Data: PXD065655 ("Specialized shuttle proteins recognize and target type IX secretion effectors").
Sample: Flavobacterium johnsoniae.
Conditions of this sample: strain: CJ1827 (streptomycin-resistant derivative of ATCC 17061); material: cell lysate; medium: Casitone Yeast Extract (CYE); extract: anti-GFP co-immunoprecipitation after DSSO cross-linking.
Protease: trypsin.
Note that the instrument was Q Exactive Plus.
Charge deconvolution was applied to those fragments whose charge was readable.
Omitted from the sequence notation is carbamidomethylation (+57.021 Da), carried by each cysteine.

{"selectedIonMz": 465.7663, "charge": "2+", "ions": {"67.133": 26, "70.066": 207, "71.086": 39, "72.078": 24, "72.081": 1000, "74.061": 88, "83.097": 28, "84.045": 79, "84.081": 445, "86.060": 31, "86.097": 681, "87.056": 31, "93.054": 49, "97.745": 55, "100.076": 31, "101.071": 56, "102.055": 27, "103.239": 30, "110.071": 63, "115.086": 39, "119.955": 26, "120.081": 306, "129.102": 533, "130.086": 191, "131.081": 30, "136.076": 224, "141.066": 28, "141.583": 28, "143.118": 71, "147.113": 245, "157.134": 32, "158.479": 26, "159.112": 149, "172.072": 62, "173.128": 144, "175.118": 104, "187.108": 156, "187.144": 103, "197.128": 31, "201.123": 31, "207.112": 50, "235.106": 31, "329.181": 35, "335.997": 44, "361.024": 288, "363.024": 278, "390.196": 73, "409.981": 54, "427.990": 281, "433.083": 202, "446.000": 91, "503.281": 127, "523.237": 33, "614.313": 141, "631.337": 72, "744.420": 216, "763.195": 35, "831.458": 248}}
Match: VSLQLNEK [0.99]
Mods: none
Formula: C40H71N11O14
Monoisotopic mass: 929.5182 Da
Explained intensity: 60%
Bonds covered: 6 of 7
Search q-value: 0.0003
Order taken from the database: N6-E7
Assignments: 72.08 (Imm-V); 84.05 (Imm-E-H2O); 84.08 (Imm-K-NH3); 86.10 (Imm-L/I); 87.06 (Imm-N); 101.07 (Imm-Q); 102.06 (Imm-E); 129.10 (y1-H2O); 130.09 (y1-NH3); 147.11 (y1); 159.11 (a2); 173.13 (internal SL-CO); 187.11 (b2); 201.12 (internal SL); 329.18 (internal SLQ); 390.20 (y3); 503.28 (y4); 614.31 (y5-NH3); 631.34 (y5); 744.42 (y6); 831.46 (y7)